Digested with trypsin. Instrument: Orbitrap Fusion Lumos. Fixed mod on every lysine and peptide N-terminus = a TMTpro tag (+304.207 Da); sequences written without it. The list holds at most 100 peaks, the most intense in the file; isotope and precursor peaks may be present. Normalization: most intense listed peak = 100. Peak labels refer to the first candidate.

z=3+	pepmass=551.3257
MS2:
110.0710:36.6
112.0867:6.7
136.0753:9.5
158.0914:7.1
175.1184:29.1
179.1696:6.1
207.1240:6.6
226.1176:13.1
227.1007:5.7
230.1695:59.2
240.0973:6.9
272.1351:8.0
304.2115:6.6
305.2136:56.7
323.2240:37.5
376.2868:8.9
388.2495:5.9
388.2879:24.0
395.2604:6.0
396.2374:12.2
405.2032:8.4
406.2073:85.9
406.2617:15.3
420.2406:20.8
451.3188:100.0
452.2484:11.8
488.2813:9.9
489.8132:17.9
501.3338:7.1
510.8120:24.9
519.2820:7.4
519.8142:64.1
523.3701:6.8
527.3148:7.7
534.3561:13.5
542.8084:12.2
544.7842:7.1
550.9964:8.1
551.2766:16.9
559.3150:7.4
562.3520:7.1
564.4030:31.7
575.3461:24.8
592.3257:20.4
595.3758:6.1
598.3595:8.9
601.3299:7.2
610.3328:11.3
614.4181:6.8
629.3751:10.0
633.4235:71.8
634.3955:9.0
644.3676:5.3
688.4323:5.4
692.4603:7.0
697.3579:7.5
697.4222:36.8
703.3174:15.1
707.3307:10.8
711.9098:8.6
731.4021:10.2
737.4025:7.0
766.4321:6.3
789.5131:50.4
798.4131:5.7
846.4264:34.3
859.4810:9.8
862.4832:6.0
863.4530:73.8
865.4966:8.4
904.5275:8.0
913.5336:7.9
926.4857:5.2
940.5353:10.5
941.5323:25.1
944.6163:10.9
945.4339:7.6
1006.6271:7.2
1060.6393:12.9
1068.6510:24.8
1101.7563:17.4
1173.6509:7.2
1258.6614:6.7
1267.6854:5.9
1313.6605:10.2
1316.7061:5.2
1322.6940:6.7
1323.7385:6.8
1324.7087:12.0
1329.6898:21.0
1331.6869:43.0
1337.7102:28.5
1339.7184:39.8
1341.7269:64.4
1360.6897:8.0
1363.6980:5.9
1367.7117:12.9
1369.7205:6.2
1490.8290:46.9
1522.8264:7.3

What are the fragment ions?
- 451.3188: y1 +K
- 564.4030: y2 +L
- 692.4603: y3 +Q
- 789.5131: y4 +P
- 395.2604: y4++
- 1060.6393: y6 +RD
- 406.2617: b1 +T
- 592.3257: b3 +AD
- 863.4530: b5 +RD
- 544.7842: b7++ +PQ
- 601.3299: b8++ +L
- 731.4021: b4-NH3
- 846.4264: b5-NH3
- 112.0867: immonium R-NH3
- 305.2136: cleaved tag

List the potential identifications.
  TADRDPQLK 0.99

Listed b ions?
b1, b3, b5, b7 and b8.

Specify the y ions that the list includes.
y1, y2, y3, y4 and y6.

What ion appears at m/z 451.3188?
Ion y1 is the peak at m/z 451.3188: the last residue (K), charge 1+.

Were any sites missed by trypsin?
1 found, after R4.